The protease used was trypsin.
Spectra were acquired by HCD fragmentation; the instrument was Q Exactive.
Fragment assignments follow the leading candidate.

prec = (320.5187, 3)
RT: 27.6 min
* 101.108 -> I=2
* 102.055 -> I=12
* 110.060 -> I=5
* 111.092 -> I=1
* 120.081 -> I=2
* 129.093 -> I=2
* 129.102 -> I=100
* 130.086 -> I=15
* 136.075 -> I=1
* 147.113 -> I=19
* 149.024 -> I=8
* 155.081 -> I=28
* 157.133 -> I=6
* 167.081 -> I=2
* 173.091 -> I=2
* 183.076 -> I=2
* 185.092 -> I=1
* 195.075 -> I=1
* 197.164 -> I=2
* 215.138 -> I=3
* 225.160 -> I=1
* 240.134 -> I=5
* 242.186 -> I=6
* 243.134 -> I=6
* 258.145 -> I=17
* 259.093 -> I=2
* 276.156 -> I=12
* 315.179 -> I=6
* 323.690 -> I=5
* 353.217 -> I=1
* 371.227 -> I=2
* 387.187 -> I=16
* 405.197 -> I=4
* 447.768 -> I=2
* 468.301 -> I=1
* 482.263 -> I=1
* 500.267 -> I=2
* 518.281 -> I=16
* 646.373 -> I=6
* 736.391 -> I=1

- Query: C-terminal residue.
  K, lysine.

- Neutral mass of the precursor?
  958.534 Da [(m/z − 1.00728) × 3].

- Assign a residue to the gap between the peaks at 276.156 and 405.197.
  The spacing of 129.041 matches glutamate (E), whose residue mass is 129.043.

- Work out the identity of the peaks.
  Imm-K	101.108
a1	102.055
y1-H2O	129.102
y1-NH3	130.086
y1	147.113
a2	173.091
b2-H2O	183.076
int(LE-CO)	215.138
int(LK)	242.186
int(LE)	243.134
y2-H2O	258.145
int(EE)	259.093
y2	276.156
y5-NH3++	315.179
y5++	323.690
y6-H2O++	371.227
y3-H2O	387.187
y3	405.197
y4-H2O	500.267
y4	518.281
y5	646.373

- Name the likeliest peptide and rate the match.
  #1 EALKLEEK	high

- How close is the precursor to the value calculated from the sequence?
  Calc. m/z 320.5184, error +0.8 ppm.